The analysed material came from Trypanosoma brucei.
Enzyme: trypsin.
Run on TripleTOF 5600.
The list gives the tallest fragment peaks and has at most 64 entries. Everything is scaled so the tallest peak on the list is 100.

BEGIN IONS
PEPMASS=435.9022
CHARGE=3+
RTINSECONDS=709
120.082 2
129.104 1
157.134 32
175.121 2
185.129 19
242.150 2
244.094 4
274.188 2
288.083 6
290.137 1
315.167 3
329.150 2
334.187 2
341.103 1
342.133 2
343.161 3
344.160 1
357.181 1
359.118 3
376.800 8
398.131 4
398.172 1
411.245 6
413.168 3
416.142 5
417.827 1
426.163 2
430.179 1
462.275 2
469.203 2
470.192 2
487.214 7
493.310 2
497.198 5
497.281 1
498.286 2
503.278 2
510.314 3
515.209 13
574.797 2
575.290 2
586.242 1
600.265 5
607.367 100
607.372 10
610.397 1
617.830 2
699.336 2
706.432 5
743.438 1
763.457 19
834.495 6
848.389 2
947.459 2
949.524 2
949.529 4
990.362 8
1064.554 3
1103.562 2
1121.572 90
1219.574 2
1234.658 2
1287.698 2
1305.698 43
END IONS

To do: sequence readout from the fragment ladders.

Precursor m/z = 435.9022, charge = 3+, neutral mass = 1304.685 Da.

y series read C-terminus first; origin at water plus a proton (19.018):
y1 175.121: +156.103 = R
y2 274.188: +99.067 = V
y3 411.245: +137.057 = H
y4 510.314: +99.069 = V
y5 607.367: +97.053 = P
y6 706.432: +99.065 = V
y7 763.457: +57.025 = G
y8 834.495: +71.038 = A
y9 949.524: +115.029 = D
y10 1064.554: +115.030 = D
y11 1121.572: +57.018 = G
y12 1234.658: +113.086 = L/I
The whole peptide (MH+) lies 71.03 above the last y ion, matching A

b-ion ladder, read starting at the N-terminus, from a single proton (1.007):
b2 185.129: +184.122 = tentatively A + L/I, order unknown
b3 242.150: +57.021 = G
b4 357.181: +115.031 = D
b 600.265: +243.084 = tentatively D + Q, or E + N, or G + W, order unknown
b 699.336: +99.071 = V

AIGDDAGVPVHVR, calculated mass 1304.684 Da, is the peptide that was matched. The steps do not tell L from I, so the letters chosen there are not shown by the ladders.

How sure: 0.99
Peak identities: a2 = 157.134 | y1 = 175.121 | b2 = 185.129 | b3 = 242.150 | internal DAG = 244.094 | y2 = 274.188 | internal GDD = 288.083 | internal PVH = 334.187 | internal DAGV = 343.161 | b4 = 357.181 | internal GDDA = 359.118 | y3 = 411.245 | y4 = 510.314 | b7 = 600.265 | y5 = 607.367 | y12²⁺ = 617.830 | b8 = 699.336 | y6 = 706.432 | y7 = 763.457 | y8 = 834.495 | y9 = 949.524 | y10 = 1064.554 | y11-H2O = 1103.562 | y11 = 1121.572 | y12 = 1234.658 | p = 1305.698